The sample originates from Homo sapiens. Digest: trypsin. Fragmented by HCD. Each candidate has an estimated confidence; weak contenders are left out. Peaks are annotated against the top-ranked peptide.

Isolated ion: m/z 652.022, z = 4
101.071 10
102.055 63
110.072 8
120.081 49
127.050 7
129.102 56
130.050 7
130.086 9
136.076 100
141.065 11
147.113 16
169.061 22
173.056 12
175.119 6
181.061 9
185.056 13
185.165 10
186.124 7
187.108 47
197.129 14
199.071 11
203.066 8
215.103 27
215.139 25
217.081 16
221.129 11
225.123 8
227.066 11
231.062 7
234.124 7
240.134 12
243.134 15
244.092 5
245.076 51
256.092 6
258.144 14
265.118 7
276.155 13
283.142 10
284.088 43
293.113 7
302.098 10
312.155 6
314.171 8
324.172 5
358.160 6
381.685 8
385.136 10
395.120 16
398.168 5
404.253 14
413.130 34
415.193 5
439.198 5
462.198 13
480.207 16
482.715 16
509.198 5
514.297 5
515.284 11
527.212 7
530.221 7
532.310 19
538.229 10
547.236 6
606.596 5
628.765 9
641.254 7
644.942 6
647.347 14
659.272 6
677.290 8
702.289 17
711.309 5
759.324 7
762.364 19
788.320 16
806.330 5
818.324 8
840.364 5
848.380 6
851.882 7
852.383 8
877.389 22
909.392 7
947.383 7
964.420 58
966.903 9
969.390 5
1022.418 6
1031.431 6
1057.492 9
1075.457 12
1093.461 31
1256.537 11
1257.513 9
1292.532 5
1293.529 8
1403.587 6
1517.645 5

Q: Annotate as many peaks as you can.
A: {"101.071": "imm(Q)", "102.055": "a1+", "120.081": "imm(F)", "129.102": "y1-H2O+", "130.086": "y1-NH3+", "136.076": "imm(Y)", "147.113": "y1+", "169.061": "b2-H2O+", "173.056": "GD internal", "185.056": "SD-H2O internal", "186.124": "GK internal", "199.071": "ES-H2O internal", "203.066": "SD internal", "215.139": "EL-CO internal", "217.081": "ES internal", "225.123": "EL-H2O internal", "227.066": "DE-H2O internal", "231.062": "DN(deam) internal", "243.134": "EL internal", "244.092": "DQ internal", "245.076": "DE internal", "258.144": "y2-H2O+", "265.118": "YE-CO internal", "276.155": "y2+", "284.088": "b3-H2O+", "293.113": "YE internal", "302.098": "b3+", "324.172": "y5++", "358.160": "DEL internal", "381.685": "y6++", "404.253": "y3+", "413.130": "b4-H2O+", "415.193": "N(deam)GKN internal", "439.198": "y7++", "482.715": "y8++", "514.297": "y4-H2O+", "515.284": "y4-NH3+", "527.212": "FYES internal", "532.310": "y4+", "538.229": "y9-H2O++", "547.236": "y9++", "606.596": "y15+++", "628.765": "y10++", "644.942": "y16+++", "759.324": "y12++", "762.364": "y6+", "851.882": "y14++", "852.383": "y14++ 13C", "877.389": "y7+", "909.392": "y15++", "964.420": "y8+", "966.903": "y16++", "1022.418": "y17-H2O++", "1031.431": "y17++", "1075.457": "y9-H2O+", "1093.461": "y9+", "1256.537": "y10+", "1403.587": "y11+", "1517.645": "y12+"}

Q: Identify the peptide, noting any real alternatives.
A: EGDELEDN(deam)GKNFYESDDDQKEK
Certainty: 0.99

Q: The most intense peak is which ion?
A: m/z 136.076 = imm(Y); the immonium ion of tyrosine.

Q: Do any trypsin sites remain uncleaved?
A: Uncut after K10 and K20; total 2.

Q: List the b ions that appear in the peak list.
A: b3.